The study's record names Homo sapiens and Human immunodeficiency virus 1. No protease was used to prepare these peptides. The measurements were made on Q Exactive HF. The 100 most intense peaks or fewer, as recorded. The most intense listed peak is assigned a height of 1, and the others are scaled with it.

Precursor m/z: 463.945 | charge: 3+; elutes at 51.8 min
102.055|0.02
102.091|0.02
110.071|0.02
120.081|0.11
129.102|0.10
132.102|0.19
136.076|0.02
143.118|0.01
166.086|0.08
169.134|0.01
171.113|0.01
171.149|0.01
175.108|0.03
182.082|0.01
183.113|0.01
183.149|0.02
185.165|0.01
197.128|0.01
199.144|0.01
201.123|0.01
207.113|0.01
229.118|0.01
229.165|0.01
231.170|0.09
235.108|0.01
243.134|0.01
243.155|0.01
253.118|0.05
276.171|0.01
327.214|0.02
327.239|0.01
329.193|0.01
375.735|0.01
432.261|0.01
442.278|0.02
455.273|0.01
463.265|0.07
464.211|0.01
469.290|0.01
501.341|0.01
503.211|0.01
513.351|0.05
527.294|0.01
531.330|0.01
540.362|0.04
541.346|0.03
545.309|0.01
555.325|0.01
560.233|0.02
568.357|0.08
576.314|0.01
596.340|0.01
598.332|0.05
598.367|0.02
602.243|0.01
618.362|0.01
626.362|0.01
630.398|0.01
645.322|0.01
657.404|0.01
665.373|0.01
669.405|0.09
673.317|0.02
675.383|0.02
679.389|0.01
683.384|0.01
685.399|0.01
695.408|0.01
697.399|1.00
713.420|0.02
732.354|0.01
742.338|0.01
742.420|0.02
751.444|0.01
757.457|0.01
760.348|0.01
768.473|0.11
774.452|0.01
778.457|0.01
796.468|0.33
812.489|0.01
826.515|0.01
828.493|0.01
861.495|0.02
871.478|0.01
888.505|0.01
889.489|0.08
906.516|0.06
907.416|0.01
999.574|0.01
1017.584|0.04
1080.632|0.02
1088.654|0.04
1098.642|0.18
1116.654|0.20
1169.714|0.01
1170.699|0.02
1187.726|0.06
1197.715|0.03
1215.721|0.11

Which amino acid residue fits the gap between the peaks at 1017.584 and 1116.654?
The interval measures 99.070 and matches valine (V), residue mass 99.068.

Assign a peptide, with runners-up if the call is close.
- ATRLVGSGFKVVVG | 0.99

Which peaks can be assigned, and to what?
120.081 immonium F, 175.108 y2, 327.239 int. KVV, 329.193 b3, 432.261 int. GFKV, 442.278 b4, 501.341 y5, 513.351 a5, 541.346 b5, 598.367 b6, 657.404 a7, 685.399 b7, 742.420 b8, 774.452 y8-H2O, 861.495 a9, 871.478 b9-H2O, 889.489 b9, 999.574 b10-H2O, 1017.584 b10, 1088.654 a11, 1098.642 b11-H2O, 1116.654 b11, 1187.726 a12, 1197.715 b12-H2O, 1215.721 b12

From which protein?
Metalloreductase STEAP3 (STEAP3, Q658P3, Homo sapiens), residues 44 to 57.

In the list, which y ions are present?
y2 and y5.